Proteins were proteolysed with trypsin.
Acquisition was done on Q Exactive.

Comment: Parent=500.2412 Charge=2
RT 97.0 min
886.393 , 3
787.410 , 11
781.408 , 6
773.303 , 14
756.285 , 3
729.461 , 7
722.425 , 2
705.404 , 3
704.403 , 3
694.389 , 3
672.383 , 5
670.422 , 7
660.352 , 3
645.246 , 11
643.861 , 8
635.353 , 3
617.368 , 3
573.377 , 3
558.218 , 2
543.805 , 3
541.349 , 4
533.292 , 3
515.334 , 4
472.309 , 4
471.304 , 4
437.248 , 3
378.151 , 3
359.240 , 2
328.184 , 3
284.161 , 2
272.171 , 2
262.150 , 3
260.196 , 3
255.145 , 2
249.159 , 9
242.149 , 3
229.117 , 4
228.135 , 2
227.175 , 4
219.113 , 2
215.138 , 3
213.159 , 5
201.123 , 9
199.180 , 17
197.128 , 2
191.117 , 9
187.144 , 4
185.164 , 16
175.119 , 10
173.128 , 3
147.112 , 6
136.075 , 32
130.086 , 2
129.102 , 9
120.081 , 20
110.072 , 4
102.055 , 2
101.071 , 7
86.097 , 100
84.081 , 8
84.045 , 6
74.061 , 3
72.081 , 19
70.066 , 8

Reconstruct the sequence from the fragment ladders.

The 2+ precursor ion, m/z 500.2412, has neutral mass 998.468 Da.

We read the y series from the C-terminus, starting from water plus a proton (19.018):
y1 175.119: +156.101 = R
y2 262.150: +87.031 = S
y4 558.218: +296.068 = tentatively C(+45.99) + F, order unknown
y5 645.246: +87.028 = S
y6 773.303: +128.057 = Q
y7 886.393: +113.090 = L/I
Delta (MH+ - last y): 113.08 = L/I

Result: LLQS(296.068 Da)SR, incomplete where a mass is shown. Each L may be isoleucine.

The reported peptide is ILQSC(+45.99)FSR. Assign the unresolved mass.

C(+45.99)F weighs 296.065, for the gap of 296.068.
The whole peptide comes to 998.468 Da, against 998.468 measured.

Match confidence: 99%
Marked peaks: [(84.045, "Q-NH3 immonium"), (86.097, "L/I immonium"), (101.071, "Q immonium"), (120.081, "F immonium"), (175.119, "y1"), (199.180, "a2"), (227.175, "b2"), (242.149, "internal LQ"), (262.150, "y2"), (378.151, "y6-H2O^2"), (558.218, "y4"), (645.246, "y5"), (756.285, "y6-NH3"), (773.303, "y6"), (886.393, "y7")]